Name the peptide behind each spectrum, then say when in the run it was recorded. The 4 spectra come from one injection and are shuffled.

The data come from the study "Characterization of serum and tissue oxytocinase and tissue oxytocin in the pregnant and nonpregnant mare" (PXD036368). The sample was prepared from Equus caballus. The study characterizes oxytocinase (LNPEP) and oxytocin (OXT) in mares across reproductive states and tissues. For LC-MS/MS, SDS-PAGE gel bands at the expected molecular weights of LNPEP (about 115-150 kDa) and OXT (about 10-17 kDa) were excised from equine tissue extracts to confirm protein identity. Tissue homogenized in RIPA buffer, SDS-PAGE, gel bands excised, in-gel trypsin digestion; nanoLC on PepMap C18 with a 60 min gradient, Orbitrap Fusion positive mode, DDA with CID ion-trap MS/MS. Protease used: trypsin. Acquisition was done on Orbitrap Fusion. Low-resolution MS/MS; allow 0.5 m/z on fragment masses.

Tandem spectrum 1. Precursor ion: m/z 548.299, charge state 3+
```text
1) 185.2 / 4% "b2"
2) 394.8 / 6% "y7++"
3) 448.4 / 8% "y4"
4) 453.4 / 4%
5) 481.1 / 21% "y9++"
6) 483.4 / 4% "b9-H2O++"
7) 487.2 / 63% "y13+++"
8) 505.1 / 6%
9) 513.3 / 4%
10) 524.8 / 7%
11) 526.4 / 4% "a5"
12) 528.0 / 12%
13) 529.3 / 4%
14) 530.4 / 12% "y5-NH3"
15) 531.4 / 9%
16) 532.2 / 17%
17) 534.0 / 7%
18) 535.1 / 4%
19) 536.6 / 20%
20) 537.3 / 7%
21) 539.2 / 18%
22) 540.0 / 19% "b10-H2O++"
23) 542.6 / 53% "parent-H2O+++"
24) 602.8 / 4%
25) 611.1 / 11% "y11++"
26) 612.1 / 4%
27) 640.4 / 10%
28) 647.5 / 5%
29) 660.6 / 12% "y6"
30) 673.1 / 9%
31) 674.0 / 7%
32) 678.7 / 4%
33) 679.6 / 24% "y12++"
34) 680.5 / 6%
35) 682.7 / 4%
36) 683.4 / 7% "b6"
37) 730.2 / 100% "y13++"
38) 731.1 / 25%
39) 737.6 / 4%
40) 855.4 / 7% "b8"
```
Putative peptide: AITHMEGDKLVSTIK
Assignment confidence: firm, 99%
Other candidates: none found
Elution time: 17.5 minutes

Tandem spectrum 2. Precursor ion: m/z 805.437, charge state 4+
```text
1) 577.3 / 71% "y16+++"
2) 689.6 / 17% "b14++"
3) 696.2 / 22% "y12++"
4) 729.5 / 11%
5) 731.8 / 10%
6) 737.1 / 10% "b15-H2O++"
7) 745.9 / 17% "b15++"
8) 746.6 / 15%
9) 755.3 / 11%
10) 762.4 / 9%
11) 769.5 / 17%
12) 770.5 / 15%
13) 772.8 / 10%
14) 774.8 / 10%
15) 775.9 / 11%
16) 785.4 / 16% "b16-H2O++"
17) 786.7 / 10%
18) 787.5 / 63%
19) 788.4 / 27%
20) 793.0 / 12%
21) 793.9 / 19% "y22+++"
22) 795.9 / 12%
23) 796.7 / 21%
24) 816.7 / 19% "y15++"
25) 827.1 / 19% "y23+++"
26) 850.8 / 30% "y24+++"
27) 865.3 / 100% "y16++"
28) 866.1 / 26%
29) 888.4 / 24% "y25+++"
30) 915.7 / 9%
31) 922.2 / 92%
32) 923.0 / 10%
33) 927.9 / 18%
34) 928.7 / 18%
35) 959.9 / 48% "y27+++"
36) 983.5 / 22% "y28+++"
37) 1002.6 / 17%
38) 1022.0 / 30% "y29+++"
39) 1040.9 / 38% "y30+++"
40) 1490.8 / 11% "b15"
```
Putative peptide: VGDALTLAVGHLDDLPGALSNLSDLHAHKLR
Assignment confidence: firm, 99%
Other candidates: none found
Elution time: 43.3 minutes

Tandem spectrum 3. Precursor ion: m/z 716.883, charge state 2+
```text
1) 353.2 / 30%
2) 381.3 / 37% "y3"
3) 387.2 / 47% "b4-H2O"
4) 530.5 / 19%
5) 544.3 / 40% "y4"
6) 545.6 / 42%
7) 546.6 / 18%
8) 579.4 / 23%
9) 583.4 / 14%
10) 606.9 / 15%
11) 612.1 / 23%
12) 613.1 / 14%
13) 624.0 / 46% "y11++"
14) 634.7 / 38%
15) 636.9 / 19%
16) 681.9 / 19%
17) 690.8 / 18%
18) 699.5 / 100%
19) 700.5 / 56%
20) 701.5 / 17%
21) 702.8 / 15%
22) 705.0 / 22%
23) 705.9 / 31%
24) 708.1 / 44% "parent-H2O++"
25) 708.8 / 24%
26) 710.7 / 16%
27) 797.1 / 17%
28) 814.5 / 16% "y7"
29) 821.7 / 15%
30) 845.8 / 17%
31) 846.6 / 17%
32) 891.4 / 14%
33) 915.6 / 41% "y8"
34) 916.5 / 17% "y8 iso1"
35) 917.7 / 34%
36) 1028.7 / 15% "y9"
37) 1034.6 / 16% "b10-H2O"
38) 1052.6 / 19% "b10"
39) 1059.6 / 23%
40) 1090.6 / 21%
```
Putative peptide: SVFALTNGVYPHK
Assignment confidence: firm, 99%
Other candidates: none found
Elution time: 26.5 minutes

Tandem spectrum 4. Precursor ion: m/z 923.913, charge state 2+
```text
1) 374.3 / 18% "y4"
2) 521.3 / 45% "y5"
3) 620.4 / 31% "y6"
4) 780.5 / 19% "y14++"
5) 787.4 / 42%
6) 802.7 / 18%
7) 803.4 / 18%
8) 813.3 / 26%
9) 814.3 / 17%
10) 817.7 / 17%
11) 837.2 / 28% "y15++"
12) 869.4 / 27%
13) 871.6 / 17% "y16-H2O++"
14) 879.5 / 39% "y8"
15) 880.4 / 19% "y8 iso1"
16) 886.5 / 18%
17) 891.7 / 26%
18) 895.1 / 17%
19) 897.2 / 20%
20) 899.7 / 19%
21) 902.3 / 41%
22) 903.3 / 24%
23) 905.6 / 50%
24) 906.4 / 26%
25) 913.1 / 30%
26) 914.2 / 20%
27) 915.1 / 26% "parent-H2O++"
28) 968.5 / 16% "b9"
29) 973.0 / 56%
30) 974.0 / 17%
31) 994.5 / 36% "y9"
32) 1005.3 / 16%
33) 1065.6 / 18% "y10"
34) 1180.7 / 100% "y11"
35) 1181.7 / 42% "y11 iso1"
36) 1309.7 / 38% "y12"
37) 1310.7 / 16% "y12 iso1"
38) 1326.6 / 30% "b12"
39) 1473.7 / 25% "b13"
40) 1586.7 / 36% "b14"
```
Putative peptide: SSLSYEDADC[+57.0215]VVM[+15.9949]IGGK
Assignment confidence: firm, 99%
Other candidates: none found
Elution time: 30.4 minutes